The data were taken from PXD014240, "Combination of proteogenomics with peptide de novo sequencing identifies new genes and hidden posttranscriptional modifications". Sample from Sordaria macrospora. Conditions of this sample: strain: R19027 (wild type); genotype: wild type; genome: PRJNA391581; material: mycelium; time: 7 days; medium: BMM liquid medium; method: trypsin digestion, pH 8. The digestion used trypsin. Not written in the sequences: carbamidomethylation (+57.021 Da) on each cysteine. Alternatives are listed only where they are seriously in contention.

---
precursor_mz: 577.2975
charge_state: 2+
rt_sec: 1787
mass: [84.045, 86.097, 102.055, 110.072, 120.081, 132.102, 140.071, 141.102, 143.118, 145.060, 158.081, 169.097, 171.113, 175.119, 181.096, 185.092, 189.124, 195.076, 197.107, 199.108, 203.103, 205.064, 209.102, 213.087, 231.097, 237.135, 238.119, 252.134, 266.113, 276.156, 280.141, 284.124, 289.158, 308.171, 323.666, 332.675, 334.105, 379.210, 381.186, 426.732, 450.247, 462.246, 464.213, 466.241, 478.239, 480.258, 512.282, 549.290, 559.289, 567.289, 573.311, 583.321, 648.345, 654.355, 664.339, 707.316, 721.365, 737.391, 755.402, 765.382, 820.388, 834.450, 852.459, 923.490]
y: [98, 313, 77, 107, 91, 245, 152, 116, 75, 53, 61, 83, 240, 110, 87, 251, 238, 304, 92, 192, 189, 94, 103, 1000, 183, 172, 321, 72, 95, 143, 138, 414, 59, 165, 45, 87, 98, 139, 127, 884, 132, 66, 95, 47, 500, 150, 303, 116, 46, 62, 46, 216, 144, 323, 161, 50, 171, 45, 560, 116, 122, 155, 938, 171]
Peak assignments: b2-H2O+ 213.087; y9+ 852.459; y9++ 426.732; y8+ 755.402; int(PTAAH) 478.239; b3-H2O+ 284.124; y7+ 654.355; imm(L/I) 86.097; y5+ 512.282; y1+ 132.102; y2-H2O+ 171.113; y2+ 189.124; y6+ 583.321; int(PT) 199.108; a2+ 203.103; b2+ 231.097; int(HV) 237.135; y10+ 923.490; int(AHV) 308.171; y9-H2O+ 834.450; y3+ 276.156; int(AAHV) 379.210; int(AAH) 280.141; b8-H2O++ 381.186; int(AP-CO) 141.102; imm(H) 110.072; int(AH) 209.102; imm(E-H2O) 84.045; int(PT-H2O) 181.096; int(AP) 169.097; a1+ 102.055; y10++ 462.246; int(SG) 145.060; y8-H2O+ 737.391
Peptide candidates:
  ETAPTAAHVSGL [secure]
PTMs: none | Elemental formula: C49H80N14O18 | Theoretical neutral mass: 1152.5775 Da | Precursor mass error: +2.6 ppm | Share of listed intensity explained: 72% | Bond coverage: 9 of 11 | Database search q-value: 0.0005 | Source protein: Major facilitator superfamily (MFS) profile domain-containing protein (SMACR_06024, A0A8S8ZBG8) | Residues: 8-19 | Species: Sordaria macrospora | Observed mass: 1152.580 Da